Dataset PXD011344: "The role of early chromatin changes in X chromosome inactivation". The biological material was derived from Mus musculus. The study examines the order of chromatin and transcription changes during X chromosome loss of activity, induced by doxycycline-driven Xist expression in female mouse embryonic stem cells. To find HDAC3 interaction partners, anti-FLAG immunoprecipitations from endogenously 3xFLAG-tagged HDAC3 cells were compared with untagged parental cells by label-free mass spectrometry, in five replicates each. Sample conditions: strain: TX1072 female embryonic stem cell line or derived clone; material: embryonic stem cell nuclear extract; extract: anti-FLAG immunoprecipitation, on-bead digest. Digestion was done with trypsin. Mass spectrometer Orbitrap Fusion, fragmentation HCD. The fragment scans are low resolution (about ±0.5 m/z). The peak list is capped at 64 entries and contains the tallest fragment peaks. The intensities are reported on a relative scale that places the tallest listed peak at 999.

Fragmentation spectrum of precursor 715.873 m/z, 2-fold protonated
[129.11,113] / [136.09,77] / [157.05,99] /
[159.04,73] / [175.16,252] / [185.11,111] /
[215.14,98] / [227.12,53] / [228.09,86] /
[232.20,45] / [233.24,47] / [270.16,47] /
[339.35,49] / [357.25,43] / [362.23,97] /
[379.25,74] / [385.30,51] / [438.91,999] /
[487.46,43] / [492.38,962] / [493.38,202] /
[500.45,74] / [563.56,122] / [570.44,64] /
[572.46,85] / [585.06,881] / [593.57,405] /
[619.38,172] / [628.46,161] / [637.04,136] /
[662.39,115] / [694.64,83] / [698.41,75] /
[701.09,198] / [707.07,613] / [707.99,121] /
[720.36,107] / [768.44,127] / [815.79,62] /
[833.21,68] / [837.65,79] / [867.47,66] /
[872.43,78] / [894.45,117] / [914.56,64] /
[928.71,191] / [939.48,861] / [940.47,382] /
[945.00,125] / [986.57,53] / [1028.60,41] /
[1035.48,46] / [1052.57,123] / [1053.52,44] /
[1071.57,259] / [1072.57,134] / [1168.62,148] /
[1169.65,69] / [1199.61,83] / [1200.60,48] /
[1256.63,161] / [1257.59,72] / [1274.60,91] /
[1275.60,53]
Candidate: ASSPPDRIDIFGR
Confidence: secure
Bond coverage: 8 of 12; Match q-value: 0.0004; Source protein: Arginine and glutamate-rich protein 1 (Arglu1, Q3UL36); Protein positions: 73-85; Observed mass: 1429.731 Da; Residues the ladder does not order: A1-S2, P4-D6, I8-D9
Fragment assignments: [(175.16, "y1"), (232.20, "y2"), (379.25, "y3"), (492.38, "y4"), (720.36, "y6"), (438.91, "y7++"), (593.57, "y10++"), (637.04, "y11++"), (159.04, "b2"), (939.48, "b9"), (1052.57, "b10"), (1199.61, "b11"), (1256.63, "b12"), (157.05, "y1-H2O"), (215.14, "y2-NH3"), (362.23, "y3-NH3"), (1071.57, "y9-NH3"), (1168.62, "y10-NH3"), (228.09, "b3-H2O"), (1035.48, "b10-NH3"), (707.07, "parent-H2O++"), (493.38, "y4 13C"), (940.47, "b9 13C"), (1053.52, "b10 13C"), (1072.57, "y9-NH3 13C"), (1169.65, "y10-NH3 13C"), (1200.60, "b11 13C"), (1257.59, "b12 13C")]